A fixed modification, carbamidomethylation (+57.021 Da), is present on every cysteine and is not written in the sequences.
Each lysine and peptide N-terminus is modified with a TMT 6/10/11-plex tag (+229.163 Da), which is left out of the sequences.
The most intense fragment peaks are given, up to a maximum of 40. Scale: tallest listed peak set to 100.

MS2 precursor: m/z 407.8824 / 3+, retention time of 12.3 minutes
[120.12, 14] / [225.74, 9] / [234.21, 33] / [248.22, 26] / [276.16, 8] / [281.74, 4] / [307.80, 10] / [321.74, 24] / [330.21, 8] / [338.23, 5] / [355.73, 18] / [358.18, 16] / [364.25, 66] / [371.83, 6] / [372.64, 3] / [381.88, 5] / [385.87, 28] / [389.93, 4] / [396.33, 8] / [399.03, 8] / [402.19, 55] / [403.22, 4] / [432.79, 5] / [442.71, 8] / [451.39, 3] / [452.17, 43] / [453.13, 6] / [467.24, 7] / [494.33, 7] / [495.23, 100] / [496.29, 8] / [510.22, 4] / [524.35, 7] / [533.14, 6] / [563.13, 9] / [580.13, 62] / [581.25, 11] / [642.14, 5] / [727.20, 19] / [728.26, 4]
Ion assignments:
y2	338.23
y3	452.17
y4	580.13
y5	727.20
y5++	364.25
y6++	432.79
b1	358.18
b2	495.23
b2++	248.22
b3++	321.74
b4++	385.87
b5++	442.71
b6++	524.35
a1	330.21
a2	467.24
p-H2O+++	402.19
imm(F)	120.12
y3 iso1	453.13
b2 iso1	496.29
y4 iso1	581.25
y5 iso1	728.26
First choice: QHFQNYR
ID confidence: 99%
Molecular formula: C52[13C]4H81N16[15N]O14; Bonds covered: 6 of 6; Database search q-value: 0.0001; Source protein: Cytosolic carboxypeptidase 1 (Agtpbp1, Q641K1); Taxon: Mus musculus; Precursor neutral mass: 1220.625 Da; Order taken from the database: none

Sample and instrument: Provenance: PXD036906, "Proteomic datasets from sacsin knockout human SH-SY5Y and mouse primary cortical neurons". The sample derives from Mus musculus. Proteins were subjected to digestion with trypsin. The method of fragmentation was CID. Fragment tolerance: 0.5 m/z.